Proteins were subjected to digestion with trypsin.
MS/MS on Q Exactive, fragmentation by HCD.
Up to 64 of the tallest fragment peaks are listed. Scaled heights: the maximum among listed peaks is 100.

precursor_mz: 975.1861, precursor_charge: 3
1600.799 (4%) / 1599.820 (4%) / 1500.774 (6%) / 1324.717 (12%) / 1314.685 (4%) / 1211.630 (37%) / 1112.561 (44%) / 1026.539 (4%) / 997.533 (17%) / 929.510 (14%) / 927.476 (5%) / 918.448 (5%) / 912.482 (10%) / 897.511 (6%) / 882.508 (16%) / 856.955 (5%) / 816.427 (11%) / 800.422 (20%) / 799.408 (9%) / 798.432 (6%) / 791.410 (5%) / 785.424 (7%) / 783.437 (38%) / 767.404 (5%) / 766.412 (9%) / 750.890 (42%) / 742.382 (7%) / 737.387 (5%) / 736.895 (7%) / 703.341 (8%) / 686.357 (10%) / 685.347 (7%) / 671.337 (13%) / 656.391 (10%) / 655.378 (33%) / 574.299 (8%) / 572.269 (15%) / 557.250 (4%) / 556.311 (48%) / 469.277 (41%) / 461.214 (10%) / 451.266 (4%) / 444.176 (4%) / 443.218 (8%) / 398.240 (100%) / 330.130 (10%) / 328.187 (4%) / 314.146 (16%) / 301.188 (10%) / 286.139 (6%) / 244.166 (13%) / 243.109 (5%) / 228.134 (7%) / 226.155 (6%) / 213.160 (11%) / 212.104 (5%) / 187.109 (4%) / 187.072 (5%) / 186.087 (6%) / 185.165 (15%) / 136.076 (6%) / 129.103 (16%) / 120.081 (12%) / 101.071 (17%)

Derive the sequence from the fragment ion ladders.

The precursor is at m/z 975.1861, its charge is 3+, and its neutral mass is 2922.536 Da.

We read the y series from the C-terminus, starting from water plus a proton (19.018):
y2 244.166: +225.148 = possibly K + P
y3 301.188: +57.022 = G
y4 398.240: +97.052 = P
y5 469.277: +71.037 = A
y6 556.311: +87.034 = S
y7 655.378: +99.067 = V
y8 783.437: +128.059 = Q
y9 882.508: +99.071 = V
y10 997.533: +115.025 = D
y11 1112.561: +115.028 = D
y12 1211.630: +99.069 = V
y13 1324.717: +113.087 = L/I
Remaining mass between the last y ion and MH+: 1598.83 = a gap (residues unknown)

We read the b series from the N-terminus, starting from a proton (1.007):
b2 186.087: +185.080 = possibly A + N, or G + Q
b3 314.146: +128.059 = Q
b4 461.214: +147.068 = F
b5 574.299: +113.085 = L/I
b6 703.341: +129.042 = E
b7 816.427: +113.086 = L/I
b8 929.510: +113.083 = L/I
b 1500.774: +571.264 = a gap (residues unknown)

Across the two ladders, b 1500.774 to the complement of y 1324.717: 99.06 = V

These steps get as far as {185.080}QFLELL{571.264}VLVDDVQVSAPG{225.148}, leaving the gaps open. Each L may be isoleucine.

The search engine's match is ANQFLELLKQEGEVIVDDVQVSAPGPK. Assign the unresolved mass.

185.080: AN, 185.080 by calculation
571.264: KQEGE, 571.260 by calculation
225.148: PK, 225.148 by calculation
The whole peptide comes to 2922.534 Da, against 2922.536 measured.

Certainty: 0.99
Marked peaks: immonium Q (101.071), immonium F (120.081), y1-H2O+ (129.103), VI-CO internal (185.165), b2+ (186.087), EG internal (187.072), VS internal (187.109), VI internal (213.160), y2-H2O+ (226.155), VQ internal (228.134), NQ internal (243.109), y2+ (244.166), GEV internal (286.139), y3+ (301.188), b3+ (314.146), IVD internal (328.187), VDD internal (330.130), y4+ (398.240), QEGE internal (444.176), b4+ (461.214), y5+ (469.277), y6+ (556.311), b5+ (574.299), y7+ (655.378), b6+ (703.341), b13-NH3++ (742.382), b13++ (750.890), y8-NH3+ (766.412), y8+ (783.437), b14++ (800.422), b7+ (816.427), y9+ (882.508), b8-NH3+ (912.482), b8+ (929.510), y10+ (997.533), y11+ (1112.561), y12+ (1211.630), y13+ (1324.717), b13+ (1500.774)